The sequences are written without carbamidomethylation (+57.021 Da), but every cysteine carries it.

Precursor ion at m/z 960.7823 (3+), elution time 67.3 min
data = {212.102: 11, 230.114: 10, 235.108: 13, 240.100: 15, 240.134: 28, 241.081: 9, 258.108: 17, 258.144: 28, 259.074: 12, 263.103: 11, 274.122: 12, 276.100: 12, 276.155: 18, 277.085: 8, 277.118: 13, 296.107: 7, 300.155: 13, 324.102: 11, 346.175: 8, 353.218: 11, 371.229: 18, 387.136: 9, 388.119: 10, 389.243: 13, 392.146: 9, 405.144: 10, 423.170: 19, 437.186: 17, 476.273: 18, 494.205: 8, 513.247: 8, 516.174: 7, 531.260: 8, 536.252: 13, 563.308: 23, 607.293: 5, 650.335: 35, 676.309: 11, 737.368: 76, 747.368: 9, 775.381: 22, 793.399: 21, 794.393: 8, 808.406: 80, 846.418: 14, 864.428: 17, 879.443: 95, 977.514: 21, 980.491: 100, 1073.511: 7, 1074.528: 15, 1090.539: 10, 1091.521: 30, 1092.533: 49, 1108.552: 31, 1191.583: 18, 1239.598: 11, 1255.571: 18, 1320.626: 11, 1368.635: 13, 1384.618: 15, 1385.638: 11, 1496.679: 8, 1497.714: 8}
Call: EKLCYVALDFEQEM[Oxidation]QTAASSSSLEK - firm, 99%
Calculated monoisotopic mass: 2879.3205 Da
Error: +1.6 ppm
Explained intensity: 93%
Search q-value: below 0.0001
Assigned peaks:
212.102  internal QT-18
230.114  internal QT
235.108  internal DF-28
240.100  internal EQ-18
240.134  b2-18
258.108  internal EQ
258.144  b2
259.074  internal EM[Oxidation]-18
263.103  internal DF
274.122  internal LC
276.100  internal M[Oxidation]Q
276.155  y2
277.085  internal EM[Oxidation]
277.118  internal FE
296.107  internal CY-28
300.155  internal ALD
324.102  internal CY
353.218  b3-18
371.229  b3
387.136  internal QEM[Oxidation]-18
389.243  y3
392.146  internal DFE
405.144  internal QEM[Oxidation]
423.170  internal CYV
437.186  internal LCY
476.273  y4
494.205  internal CYVA
513.247  b4-18
531.260  b4
536.252  internal LCYV
563.308  y5
650.335  y6
676.309  b5-18
737.368  y7
775.381  b6-18
793.399  b6
808.406  y8
846.418  b7-18
864.428  b7
879.443  y9
977.514  b8
980.491  y10
1074.528  b9-18
1090.539  y11-18
1091.521  y11-17
1092.533  b9
1108.552  y11
1191.583  y12-64
1239.598  b10
1255.571  y12
1320.626  y13-64
1368.635  b11
1384.618  y13

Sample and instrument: This sample is of Dreissena polymorpha origin. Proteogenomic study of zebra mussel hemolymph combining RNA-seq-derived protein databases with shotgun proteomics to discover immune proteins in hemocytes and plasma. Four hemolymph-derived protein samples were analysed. Proteolytic enzyme: trypsin. Instrument | Q Exactive.